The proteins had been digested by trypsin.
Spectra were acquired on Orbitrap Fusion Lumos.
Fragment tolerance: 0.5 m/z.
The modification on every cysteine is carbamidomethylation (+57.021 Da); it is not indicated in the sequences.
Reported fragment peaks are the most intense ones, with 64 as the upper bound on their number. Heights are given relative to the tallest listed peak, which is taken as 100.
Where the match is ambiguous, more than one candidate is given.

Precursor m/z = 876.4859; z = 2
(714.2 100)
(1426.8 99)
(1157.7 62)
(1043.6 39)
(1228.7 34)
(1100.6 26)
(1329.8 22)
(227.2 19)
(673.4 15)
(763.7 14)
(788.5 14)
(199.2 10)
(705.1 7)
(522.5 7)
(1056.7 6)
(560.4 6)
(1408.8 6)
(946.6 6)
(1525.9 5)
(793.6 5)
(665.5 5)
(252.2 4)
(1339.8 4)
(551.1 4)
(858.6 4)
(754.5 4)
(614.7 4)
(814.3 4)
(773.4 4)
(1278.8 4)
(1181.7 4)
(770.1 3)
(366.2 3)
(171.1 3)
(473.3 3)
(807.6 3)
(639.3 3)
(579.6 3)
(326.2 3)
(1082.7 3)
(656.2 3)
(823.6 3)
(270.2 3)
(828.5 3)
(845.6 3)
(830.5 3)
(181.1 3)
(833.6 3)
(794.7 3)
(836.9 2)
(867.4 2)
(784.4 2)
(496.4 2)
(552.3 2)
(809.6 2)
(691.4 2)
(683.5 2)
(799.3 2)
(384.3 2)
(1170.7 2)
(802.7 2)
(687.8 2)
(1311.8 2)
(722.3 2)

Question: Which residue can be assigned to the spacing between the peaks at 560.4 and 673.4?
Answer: The gap amounts to 113.0; the matching residue is leucine or isoleucine (L/I) at residue mass 113.1.

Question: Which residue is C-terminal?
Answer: R, that is, arginine.

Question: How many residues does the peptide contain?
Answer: Its length is 19 residues.

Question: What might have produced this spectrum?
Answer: ILVPTAGGPASDLSGAVAR
Confidence: near certain

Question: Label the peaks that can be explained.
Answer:
714.2	y16^2
1426.8	y16
1157.7	y13
1043.6	y11
1228.7	y14
1100.6	y12
1329.8	y15
227.2	b2
673.4	y7
763.7	y17^2
788.5	y8
199.2	a2
522.5	y11^2
560.4	y6
1408.8	y16-H2O
1525.9	y17
665.5	y15^2
473.3	y5
326.2	b3
1082.7	y12-H2O
496.4	a5
691.4	b8-H2O
1311.8	y15-H2O

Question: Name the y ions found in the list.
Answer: y5, y6, y7, y8, y11, y12, y13, y14, y15, y16 and y17.

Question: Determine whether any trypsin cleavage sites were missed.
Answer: None.